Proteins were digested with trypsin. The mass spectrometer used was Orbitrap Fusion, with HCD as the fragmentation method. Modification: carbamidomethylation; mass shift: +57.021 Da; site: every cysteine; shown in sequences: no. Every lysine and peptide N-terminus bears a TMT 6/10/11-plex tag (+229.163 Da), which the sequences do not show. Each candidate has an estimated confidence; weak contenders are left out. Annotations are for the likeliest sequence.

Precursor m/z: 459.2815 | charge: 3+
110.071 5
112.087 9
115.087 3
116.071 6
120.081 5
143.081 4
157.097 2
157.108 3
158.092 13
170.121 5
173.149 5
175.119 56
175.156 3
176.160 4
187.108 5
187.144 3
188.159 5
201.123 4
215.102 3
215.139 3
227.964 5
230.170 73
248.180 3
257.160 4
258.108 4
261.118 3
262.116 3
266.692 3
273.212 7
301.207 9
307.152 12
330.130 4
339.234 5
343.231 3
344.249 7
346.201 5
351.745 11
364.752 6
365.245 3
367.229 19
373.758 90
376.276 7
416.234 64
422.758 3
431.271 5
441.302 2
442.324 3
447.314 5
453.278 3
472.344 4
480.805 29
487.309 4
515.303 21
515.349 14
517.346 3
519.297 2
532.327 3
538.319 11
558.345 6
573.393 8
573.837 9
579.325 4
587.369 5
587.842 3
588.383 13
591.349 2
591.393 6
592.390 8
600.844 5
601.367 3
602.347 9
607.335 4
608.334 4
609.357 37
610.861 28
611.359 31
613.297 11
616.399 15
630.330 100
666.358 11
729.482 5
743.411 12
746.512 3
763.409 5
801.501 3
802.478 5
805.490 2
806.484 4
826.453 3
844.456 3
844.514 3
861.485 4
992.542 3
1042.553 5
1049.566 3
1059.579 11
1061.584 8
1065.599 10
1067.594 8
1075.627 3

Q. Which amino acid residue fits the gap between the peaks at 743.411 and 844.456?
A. That is a gap of 101.045, so it matches threonine (T) (residue mass 101.048).

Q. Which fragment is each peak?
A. y1 (175.12), y2++ (266.69), y4 (746.51), y4++ (373.76), y5++ (431.27), y6++ (480.81), y7 (1075.63), y7++ (538.32), b1 (301.21), b2 (416.23), b3 (515.30), b4 (630.33), b5 (743.41), b6 (844.46), b7++ (601.37), y1-H2O (157.11), y1-NH3 (158.09), y2-NH3 (515.35), y3-NH3 (616.40), y4-NH3 (729.48), y4-H2O++ (364.75), y4-NH3++ (365.25), y5-NH3 (844.51), y5-NH3++ (422.76), b6-H2O (826.45), a1 (273.21), a3 (487.31), precursor-H2O+++ (453.28), int. DV-CO (187.11), int. LT-CO (187.14), int. DV (215.10), int. LT (215.14), int. DVD (330.13), imm R-NH3 (112.09), tag ion (230.17)

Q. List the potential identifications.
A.
#1 ADVDLTKR (confidence 0.99)

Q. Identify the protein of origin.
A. Small ribosomal subunit protein uS13 (RpS18, P41094), residues 48 to 55; the same sequence is also encoded elsewhere (other genes: 2).

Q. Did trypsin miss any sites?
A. It contains 1, located after K7.

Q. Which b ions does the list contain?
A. b1, b2, b3, b4, b5, b6 and b7.